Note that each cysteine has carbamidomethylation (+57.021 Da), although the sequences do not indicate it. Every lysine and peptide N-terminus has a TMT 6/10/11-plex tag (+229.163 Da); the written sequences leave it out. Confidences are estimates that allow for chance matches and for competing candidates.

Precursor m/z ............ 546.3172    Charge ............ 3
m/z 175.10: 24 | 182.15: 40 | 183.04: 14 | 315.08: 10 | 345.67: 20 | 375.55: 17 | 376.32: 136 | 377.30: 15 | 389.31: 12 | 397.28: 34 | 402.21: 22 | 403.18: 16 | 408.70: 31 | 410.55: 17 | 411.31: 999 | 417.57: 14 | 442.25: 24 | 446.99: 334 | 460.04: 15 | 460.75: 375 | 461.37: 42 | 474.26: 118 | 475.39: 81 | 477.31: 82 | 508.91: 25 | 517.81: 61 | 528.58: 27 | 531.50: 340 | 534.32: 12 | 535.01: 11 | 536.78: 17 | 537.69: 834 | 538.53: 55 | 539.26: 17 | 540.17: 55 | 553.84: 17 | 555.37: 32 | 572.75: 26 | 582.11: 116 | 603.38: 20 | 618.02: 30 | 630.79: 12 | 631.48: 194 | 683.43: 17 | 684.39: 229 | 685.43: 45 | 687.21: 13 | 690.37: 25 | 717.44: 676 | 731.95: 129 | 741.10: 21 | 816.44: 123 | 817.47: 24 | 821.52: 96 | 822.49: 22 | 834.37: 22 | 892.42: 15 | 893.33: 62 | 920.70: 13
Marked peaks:
175.10: y1
408.70: y7++
411.31: b5++
442.25: b2
460.75: b6++
474.26: y4
477.31: y8++
531.50: y5
555.37: b3
582.11: b8++
618.02: b9++
684.39: b4
685.43: b4 isotope
717.44: y6
731.95: b11++
816.44: y7
817.47: y7 isotope
821.52: b5
822.49: b5 isotope
Rank 1: LVIEHVWGAIDR
How sure: very strong, 99%
Alternatives: none close
Molecular formula: C73[13C]4H122N19[15N]O19 | Calculated mass: 1635.9300 Da | Share of listed intensity explained: 59% | Backbone bonds with an ion: 9 of 11 | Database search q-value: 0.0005 | Protein match: Tryptophanyl-tRNA synthetase (PAPYR_6245, A0ABQ8UFU8) | Organism: Paratrimastix pyriformis

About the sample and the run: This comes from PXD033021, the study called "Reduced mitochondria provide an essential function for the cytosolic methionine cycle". The sample was sourced from Paratrimastix pyriformis. Experimental condition: material: cells; tmt channels: differential centrifugation subcellular fractions (LOPIT). Peptides were generated by digestion with trypsin. Fragmentation was carried out by CID, with Orbitrap Fusion as the instrument. Expect fragment mass errors of up to 0.5 m/z.